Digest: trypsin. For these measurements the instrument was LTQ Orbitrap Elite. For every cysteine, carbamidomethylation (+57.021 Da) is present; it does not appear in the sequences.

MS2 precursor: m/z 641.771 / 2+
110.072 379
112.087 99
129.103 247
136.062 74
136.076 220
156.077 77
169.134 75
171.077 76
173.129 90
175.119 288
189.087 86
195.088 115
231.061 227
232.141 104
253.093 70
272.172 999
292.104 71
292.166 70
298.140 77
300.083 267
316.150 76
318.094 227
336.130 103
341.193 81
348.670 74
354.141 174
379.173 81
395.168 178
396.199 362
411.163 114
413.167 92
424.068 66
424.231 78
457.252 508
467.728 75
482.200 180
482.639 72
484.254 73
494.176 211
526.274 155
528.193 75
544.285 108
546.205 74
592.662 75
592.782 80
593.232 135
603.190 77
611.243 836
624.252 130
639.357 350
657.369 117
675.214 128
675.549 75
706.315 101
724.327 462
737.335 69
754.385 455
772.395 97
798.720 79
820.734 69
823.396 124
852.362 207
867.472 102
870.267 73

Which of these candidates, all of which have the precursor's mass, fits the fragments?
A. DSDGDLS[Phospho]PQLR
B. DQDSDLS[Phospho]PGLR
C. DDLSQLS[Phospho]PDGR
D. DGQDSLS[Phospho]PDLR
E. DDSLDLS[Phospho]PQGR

Best fit: E
Matched b and y ions by option: 2 for A, 1 for B, 4 for C, 1 for D and 9 for E.

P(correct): 0.99
Fragment matches: y1 175.119 | y2 232.141 | y4 457.252 | y5 624.252 | y6 737.335 | y7 852.362 | b2 231.061 | b3 318.094 | b5 546.205 | y5-98 526.274 | y6-98 639.357 | y7-98 754.385 | y8-98 867.472 | b3-18 300.083 | b4-18 413.167 | b5-18 528.193 | parent-98(2+) 592.782 | internal DSL-18 298.140 | internal DSL 316.150 | Imm-R-17 112.087